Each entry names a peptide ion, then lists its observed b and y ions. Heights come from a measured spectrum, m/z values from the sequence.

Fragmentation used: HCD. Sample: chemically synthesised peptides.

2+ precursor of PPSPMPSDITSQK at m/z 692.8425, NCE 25
147.113/31 <y1>;
195.113/14 <b2>;
275.171/14 <y2>;
282.145/47 <b3>;
362.203/25 <y3>;
438.227/5 <y8++>;
463.251/15 <y4>;
503.747/8 <y9++>;
510.238/29 <b5>;
552.274/37 <y10++>;
576.335/57 <y5>;
595.790/39 <y11++>;
644.316/100 <y12++>;
778.394/2 <y7>;
809.350/64 <b8>;
875.447/56 <y8>;
922.434/21 <b9>;
1006.487/6 <y9>;
1023.482/26 <b10>;
1103.540/48 <y10>;
1110.514/13 <b11>;
1190.572/25 <y11>;
1238.572/16 <b12>;
1287.625/11 <y12>

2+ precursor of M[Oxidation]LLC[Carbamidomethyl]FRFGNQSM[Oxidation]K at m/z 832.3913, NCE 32
147.113/57 <y1>;
261.127/100 <b2>;
294.148/46 <y2>;
374.211/97 <b3>;
381.180/51 <y3>;
702.332/34 <y11++>;
758.874/43 <y12++>;
1130.541/37 <y9>;
1370.634/44 <b11>

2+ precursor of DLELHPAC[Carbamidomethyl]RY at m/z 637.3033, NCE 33
182.081/2 <y1>;
229.118/28 <b2>;
333.655/3 <y5++>;
338.182/2 <y2>;
358.161/36 <b3>;
402.185/20 <y6++>;
458.727/4 <y7++>;
471.245/4 <b4>;
498.213/2 <y3>;
523.248/5 <y8++>;
546.766/1 <b9++>;
569.250/5 <y4>;
579.790/4 <y9++>;
608.304/10 <b5>;
666.303/100 <y5>;
705.357/1 <b6>;
776.394/1 <b7>;
803.362/22 <y6>;
916.446/6 <y7>;
936.424/1 <b8>;
1045.488/3 <y8>

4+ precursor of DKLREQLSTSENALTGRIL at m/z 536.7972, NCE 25
132.102/6 <y1>;
245.186/1 <y2>;
280.182/9 <y5++>;
336.724/8 <y6++>;
442.253/2 <b7++>;
458.309/26 <y4>;
467.904/8 <b12+++>;
491.583/13 <b13+++>;
537.301/73 <y10++>;
559.356/100 <y5>;
562.960/10 <b15+++>;
579.809/7 <b10++>;
634.001/1 <b17+++>;
634.353/3 <y17+++>;
644.331/21 <b11++>;
671.696/3 <b18+++>;
672.440/21 <y6>;
701.352/55 <b12++>;
736.871/75 <b13++>;
743.477/3 <y7>;
793.413/6 <b14++>

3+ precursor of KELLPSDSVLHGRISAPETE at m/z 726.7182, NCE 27
148.060/39 <y1>;
249.108/84 <y2>;
258.145/20 <b2>;
371.229/23 <b3>;
378.151/2 <y3>;
435.732/4 <b8++>;
475.203/72 <y4>;
484.313/51 <b4>;
541.808/1 <b10++>;
546.241/9 <y5>;
548.773/23 <y10++>;
605.315/8 <y11++>;
610.338/11 <b11++>;
633.273/2 <y6>;
638.848/1 <b12++>;
654.849/1 <y12++>;
698.365/12 <y13++>;
716.899/5 <b13++>;
746.357/1 <y7>;
755.878/2 <y14++>;
773.441/6 <b14++>;
783.425/10 <b7>;
799.394/4 <y15++>;
816.957/10 <b15++>;
847.921/100 <y16++>;
852.476/62 <b16++>;
870.457/7 <b8>;
901.002/1 <b17++>;
902.458/2 <y8>;
904.463/20 <y17++>;
959.479/27 <y9>;
961.005/30 <y18++>;
965.523/52 <b18++>;
969.525/12 <b9>;
1016.047/12 <b19++>;
1025.526/29 <y19++>;
1082.609/10 <b10>;
1096.538/20 <y10>;
1209.622/5 <y11>

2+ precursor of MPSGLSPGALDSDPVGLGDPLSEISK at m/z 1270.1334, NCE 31
147.113/4 <y1>;
234.145/18 <y2>;
316.133/3 <b3>;
347.229/13 <y3>;
373.154/1 <b4>;
476.271/8 <y4>;
563.304/20 <y5>;
573.270/67 <b6>;
670.323/3 <b7>;
676.388/1 <y6>;
727.344/3 <b8>;
773.440/100 <y7>;
798.381/11 <b9>;
871.446/2 <y17++>;
888.467/7 <y8>;
911.466/6 <b10>;
945.489/33 <y9>;
984.002/41 <y20++>;
1026.492/1 <b11>;
1058.573/6 <y10>;
1113.525/1 <b12>;
1115.594/31 <y11>;
1214.663/2 <y12>;
1228.551/4 <b13>;
1311.715/63 <y13>;
1424.673/2 <b15>;
1426.742/6 <y14>;
1513.774/12 <y15>;
1594.778/2 <b17>;
1628.801/8 <y16>;
1741.885/5 <y17>;
1766.827/1 <b19>;
1812.923/2 <y18>;
1869.944/2 <y19>;
1966.997/27 <y20>

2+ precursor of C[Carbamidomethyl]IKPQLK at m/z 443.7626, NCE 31
147.113/100 <y1>;
260.197/35 <y2>;
274.122/38 <b2>;
307.205/4 <y5++>;
388.255/5 <y3>;
402.217/14 <b3>;
485.308/97 <y4>;
613.403/93 <y5>;
627.328/39 <b5>;
726.487/14 <y6>;
740.412/31 <b6>